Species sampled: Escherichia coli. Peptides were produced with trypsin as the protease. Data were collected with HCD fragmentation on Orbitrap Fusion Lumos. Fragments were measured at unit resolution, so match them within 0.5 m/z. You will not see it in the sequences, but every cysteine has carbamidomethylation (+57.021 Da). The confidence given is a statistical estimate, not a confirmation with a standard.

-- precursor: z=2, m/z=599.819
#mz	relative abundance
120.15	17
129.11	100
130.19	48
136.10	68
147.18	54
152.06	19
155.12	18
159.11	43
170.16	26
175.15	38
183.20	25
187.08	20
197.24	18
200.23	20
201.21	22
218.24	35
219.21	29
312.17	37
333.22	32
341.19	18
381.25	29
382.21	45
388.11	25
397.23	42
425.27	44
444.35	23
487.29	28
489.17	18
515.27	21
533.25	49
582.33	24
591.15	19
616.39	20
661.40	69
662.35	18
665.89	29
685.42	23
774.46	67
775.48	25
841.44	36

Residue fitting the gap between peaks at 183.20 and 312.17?
The residue mass of glutamate (E) is 129.04, which matches the gap of 128.97.

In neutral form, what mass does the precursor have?
1197.623 Da, where the mass equals 2 times (m/z − 1.00728).

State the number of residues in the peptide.
Residues: 11.

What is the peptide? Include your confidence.
(pyro)-QAEILKAEGEK, 0.99

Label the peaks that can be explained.
147.18 (y1 +K), 333.22 (y3 +GE), 533.25 (y5 +AE), 661.40 (y6 +K), 774.46 (y7 +L), 183.20 (b2 +(pyro)-QA), 312.17 (b3 +E), 425.27 (b4 +I), 129.11 (y1-H2O), 515.27 (y5-H2O), 155.12 (a2), 397.23 (a4), 444.35 (y8²⁺ or y4-H2O), 591.15 (parent-H2O²⁺), 662.35 (y6+i), 775.48 (y7+i)

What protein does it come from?
Protein QmcA (qmcA, P0AA55), residues 194 to 204.

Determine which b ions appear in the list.
b2, b3 and b4.

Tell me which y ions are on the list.
y1, y3, y5, y6 and y7.